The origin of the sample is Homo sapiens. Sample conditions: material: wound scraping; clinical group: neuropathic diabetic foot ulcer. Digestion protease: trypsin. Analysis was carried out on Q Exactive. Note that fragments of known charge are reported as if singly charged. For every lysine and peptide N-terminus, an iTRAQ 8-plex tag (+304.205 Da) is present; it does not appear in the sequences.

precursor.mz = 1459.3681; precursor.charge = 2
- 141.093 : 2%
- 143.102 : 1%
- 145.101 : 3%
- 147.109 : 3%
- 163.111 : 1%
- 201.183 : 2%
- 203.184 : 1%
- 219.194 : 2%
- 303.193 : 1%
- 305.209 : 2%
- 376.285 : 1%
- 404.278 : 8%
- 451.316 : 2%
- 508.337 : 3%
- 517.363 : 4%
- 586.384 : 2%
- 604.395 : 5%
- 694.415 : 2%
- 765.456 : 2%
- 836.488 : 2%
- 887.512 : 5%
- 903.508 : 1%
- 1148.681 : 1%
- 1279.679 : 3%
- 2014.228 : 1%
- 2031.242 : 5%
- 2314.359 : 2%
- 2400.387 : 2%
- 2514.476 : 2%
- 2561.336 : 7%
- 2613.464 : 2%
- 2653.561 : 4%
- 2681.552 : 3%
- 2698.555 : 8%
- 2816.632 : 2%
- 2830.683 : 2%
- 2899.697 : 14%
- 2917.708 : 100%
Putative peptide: unidentified
Precursor neutral mass: 2916.722 Da